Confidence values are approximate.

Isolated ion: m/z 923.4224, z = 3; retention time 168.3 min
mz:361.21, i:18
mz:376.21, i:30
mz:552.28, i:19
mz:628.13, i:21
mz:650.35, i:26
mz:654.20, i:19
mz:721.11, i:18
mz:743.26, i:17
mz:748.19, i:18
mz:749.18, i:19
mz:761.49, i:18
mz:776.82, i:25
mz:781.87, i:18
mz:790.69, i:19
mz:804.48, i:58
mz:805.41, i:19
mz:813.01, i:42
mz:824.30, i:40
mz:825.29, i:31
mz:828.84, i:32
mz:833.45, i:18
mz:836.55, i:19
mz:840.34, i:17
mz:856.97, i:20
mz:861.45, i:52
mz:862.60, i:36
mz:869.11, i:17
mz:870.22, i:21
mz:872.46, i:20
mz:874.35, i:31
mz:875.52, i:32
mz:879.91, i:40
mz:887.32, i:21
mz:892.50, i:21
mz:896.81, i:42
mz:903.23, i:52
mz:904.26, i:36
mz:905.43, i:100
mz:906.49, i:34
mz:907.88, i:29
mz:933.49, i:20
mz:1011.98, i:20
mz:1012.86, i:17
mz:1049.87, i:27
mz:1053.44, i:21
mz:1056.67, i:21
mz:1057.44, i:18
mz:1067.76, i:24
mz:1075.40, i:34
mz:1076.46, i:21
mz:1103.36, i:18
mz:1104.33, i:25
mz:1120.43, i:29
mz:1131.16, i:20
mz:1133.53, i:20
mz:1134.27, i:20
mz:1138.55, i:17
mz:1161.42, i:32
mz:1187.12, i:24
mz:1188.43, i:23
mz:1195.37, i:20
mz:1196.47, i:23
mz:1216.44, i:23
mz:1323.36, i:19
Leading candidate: IFDENELELLM(ox)C(cam)GLGDVDVNDWR [90%]
Mods: oxidation on M11 and carbamidomethylation on C12
Elemental formula: C119H182N30O42S2
Theoretical neutral mass: 2767.2469 Da
Cleavages seen: 8 of 22
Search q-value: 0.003
Precursor neutral mass: 2767.245 Da
Order taken from the database: I1-D3, E4-E6, E8-L9, M11-D16, D18-D21, W22-R23
Annotation:
361.21  y2
376.21  b3
748.19  b6
776.82  y13++
781.87  b13-H2O++
804.48  y6
805.41  y6 M+1
833.45  y14++ or a7
861.45  b7
862.60  b7 M+1
903.23  y7
904.26  y7 M+1
933.49  b16++
1075.40  y9 or y18++
1103.36  b9
1216.44  b10

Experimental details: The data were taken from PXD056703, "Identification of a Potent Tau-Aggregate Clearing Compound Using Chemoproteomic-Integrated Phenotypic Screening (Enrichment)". The analysed material came from Homo sapiens. Sample details: strain: SH-SY5Y; material: cell lysate; extract: streptavidin enrichment of probe-labelled proteins. Cleavage enzyme: trypsin. The spectra come from Orbitrap Fusion Lumos, and fragmentation was by CID. Low-resolution MS/MS; allow 0.5 m/z on fragment masses.